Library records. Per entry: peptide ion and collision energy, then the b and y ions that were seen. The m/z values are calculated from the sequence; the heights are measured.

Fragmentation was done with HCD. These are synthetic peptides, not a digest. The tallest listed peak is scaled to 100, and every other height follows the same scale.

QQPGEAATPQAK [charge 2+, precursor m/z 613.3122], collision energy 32
147.113 3 y1
218.150 6 y2
257.124 31 b2
346.208 2 y3
354.177 1 b3
443.261 49 y4
485.254 52 y10++
544.309 13 y5
615.346 14 y6
686.383 22 y7
783.363 1 b8
815.426 7 y8
872.447 16 y9
969.500 100 y10
1079.512 1 b11

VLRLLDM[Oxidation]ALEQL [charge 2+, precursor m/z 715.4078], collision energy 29
132.102 12 y1
213.160 4 b2
260.160 62 y2
355.732 1 b6++
369.261 15 b3
389.203 16 y3
429.249 37 b7++
464.768 85 b8++
482.345 7 b4
502.287 3 y4
521.310 23 b9++
573.324 2 y5
585.831 25 b10++
595.429 31 b5
649.860 5 b11++
710.456 28 b6
720.360 1 y6
835.387 1 y7
857.491 20 b7
928.528 95 b8
1041.613 94 b9
1170.655 100 b10
1217.656 3 y10
1298.714 9 b11

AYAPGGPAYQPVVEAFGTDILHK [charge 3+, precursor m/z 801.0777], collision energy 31
147.113 21 y1
235.108 100 b2
284.172 27 y2
306.145 22 b3
313.187 6 y5++
397.256 14 y3
460.219 15 b5
465.756 12 y8++
501.274 8 y9++
510.340 12 y4
517.241 9 b6
565.796 5 y10++
614.293 9 b7
615.330 8 y11++
625.367 6 y5
685.330 8 b8
713.390 16 y13++
726.414 14 y6
783.436 65 y7
894.470 4 y16++
930.504 40 y8
942.996 5 y17++
971.507 5 y18++
1001.541 29 y9
1048.544 30 y20++
1084.063 7 y21++
1130.584 30 y10
1229.652 29 y11
1425.774 40 y13

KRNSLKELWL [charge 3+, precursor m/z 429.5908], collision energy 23
132.102 32 y1
300.185 1 b5++
318.181 3 y2
364.232 1 b6++
399.246 2 b3
428.754 2 b7++
485.296 19 b8++
578.335 100 b9++
599.362 2 b5
688.403 2 y5
727.457 1 b6
856.500 1 b7
969.584 1 b8